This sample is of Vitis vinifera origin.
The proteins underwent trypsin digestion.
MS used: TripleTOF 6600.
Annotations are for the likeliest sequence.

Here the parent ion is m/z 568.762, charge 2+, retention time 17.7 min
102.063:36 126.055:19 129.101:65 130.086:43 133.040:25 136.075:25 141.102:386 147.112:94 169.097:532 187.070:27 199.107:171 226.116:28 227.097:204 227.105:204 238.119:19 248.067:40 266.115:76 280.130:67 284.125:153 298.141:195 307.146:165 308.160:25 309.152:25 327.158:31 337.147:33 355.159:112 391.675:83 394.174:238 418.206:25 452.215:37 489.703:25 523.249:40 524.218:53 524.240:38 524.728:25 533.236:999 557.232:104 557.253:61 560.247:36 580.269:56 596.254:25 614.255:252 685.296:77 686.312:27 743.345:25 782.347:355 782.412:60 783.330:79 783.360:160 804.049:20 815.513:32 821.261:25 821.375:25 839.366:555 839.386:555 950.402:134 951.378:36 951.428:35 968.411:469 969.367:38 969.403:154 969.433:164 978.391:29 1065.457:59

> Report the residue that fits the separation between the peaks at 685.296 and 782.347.
Between the peaks lies a gap of 97.051, matching proline (P), for which the residue mass is 97.053.

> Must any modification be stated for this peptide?
Yes, specifically carbamidomethylation on C10.

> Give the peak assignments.
y1 +K 147.112 | y2 +C(cam) 307.146 | y3 +S 394.174 | y4 +Y 557.232 | y5 +G 614.255 | y6 +A 685.296 | y7 +P 782.347 | y7^2+ 391.675 | y8 +G 839.366 | y9 +E 968.411 | y10 +P 1065.457 | y10^2+ 533.236 | b2 +AP 169.097 | b3 +E 298.141 | b4 +G 355.159 | b5 +P 452.215 | b6 +A 523.249 | b7 +G 580.269 | b8 +Y 743.345 | y1-H2O 129.101 | y1-NH3 130.086 | y5-H2O 596.254 | y8-H2O 821.375 | y9-H2O 950.402 | y9-NH3 951.378 | y10-H2O^2+ 524.240 | y10-NH3^2+ 524.728 | b3-H2O 280.130 | b4-H2O 337.147 | a2 141.102 | precursor-NH3^2+ 560.247 | EG internal 187.070 | PE-CO internal 199.107 | GPA internal 226.116 | PE internal 227.105 | SC(cam) internal 248.067 | PEG-H2O internal 266.115 | PEG internal 284.125 | Imm-C(cam) 133.040 | Imm-Y 136.075 | y7 13C 783.360 | y9 13C 969.403

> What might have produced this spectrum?
APEGPAGYSC(cam)K
Probability: 0.90

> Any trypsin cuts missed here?
Zero.

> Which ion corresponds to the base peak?
Peak at m/z 533.236, assigned y10^2+: the last 10 residues (PEGPAGYSCK), charge 2+.